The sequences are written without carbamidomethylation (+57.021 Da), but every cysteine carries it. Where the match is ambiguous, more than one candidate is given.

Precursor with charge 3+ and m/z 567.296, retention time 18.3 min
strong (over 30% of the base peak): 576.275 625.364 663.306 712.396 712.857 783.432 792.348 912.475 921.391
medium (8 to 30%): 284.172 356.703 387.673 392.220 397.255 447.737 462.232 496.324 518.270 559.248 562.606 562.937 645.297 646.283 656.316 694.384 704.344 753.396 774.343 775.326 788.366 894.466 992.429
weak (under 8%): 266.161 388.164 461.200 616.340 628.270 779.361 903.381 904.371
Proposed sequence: FKLTDDQVHNNIQK
Match probability: 90%
Runners-up: -
Modifications: none; Elemental formula: C74H118N22O24; Theoretical neutral mass: 1698.8689 Da; Bond coverage: 5 of 13; Residues whose order the peaks leave open: T4-V8, N10-K14
Fragment ions: {"518.270": "y13³⁺", "616.340": "y5", "656.316": "y11²⁺", "704.344": "b12-H2O²⁺", "712.857": "y12²⁺", "753.396": "y6"}

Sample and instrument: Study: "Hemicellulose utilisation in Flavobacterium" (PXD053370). This sample is of Flavobacterium sp. F52 origin. Experimental condition: strain: DSM2064 (UW101); material: whole cells; medium: minimal A medium with glucose. Digestion was done with trypsin. Data were collected on Orbitrap Fusion.